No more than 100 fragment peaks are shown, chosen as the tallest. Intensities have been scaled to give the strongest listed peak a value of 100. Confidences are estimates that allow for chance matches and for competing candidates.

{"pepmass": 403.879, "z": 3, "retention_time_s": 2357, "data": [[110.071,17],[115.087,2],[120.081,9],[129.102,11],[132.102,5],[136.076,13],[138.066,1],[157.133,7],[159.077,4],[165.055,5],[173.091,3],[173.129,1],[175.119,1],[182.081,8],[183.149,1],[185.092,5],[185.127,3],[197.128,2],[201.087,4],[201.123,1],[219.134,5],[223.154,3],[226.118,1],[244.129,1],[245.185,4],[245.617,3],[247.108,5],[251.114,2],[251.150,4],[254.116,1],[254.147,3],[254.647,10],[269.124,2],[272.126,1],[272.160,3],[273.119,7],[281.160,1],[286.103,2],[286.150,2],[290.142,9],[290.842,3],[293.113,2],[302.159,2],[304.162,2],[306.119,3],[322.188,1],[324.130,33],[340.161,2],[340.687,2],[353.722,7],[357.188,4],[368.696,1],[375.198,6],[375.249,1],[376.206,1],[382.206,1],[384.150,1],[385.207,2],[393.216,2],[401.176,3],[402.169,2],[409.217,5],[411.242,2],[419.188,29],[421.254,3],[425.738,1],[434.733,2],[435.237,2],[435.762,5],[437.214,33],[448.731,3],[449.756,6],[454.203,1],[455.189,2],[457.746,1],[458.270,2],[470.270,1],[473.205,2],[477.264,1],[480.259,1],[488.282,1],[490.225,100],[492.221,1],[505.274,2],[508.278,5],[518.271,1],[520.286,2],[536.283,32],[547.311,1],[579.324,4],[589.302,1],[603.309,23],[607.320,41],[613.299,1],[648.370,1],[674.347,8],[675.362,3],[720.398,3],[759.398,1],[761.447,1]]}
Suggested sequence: DAHLVALAERD, probability 0.99
Modified residues: none
Intensity explained: 66%
Cleavages seen: 6 of 10
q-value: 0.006
Protein's organism: Homo sapiens
Order taken from the database: D1-H3, E9-D11
Explained peaks: 110.07 (H immonium) | 157.13 (internal AL-CO) | 159.08 (a(2)) | 173.09 (internal AE-CO) | 185.13 (internal AL) | 201.09 (internal AE) | 223.15 (internal HL-CO) | 245.62 (y(4)++) | 251.15 (internal HL) | 273.12 (y(2)-NH3) | 286.15 (internal ER) | 302.16 (y(5)++) | 304.16 (b(6)++) | 306.12 (b(3)-H2O) | 322.19 (internal AHL) | 324.13 (b(3)) | 357.19 (internal AER) | 385.21 (internal ALAE) | 401.18 (y(3)-H2O) | 409.22 (a(4)) | 419.19 (y(3)) | 421.25 (internal AHLV) | 435.24 (y(8)-NH3++) | 437.21 (b(4)) | 470.27 (internal LAER) | 490.23 (y(4)) | 518.27 (b(5)-H2O) | 536.28 (b(5)) | 579.32 (a(6)) | 603.31 (y(5)) | 607.32 (b(6)) | 674.35 (y(6)) | 720.40 (b(7))

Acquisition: Species listed for the study: Escherichia coli and Homo sapiens. Protease: none. Fragmentation: HCD; instrument: Orbitrap Exploris 480.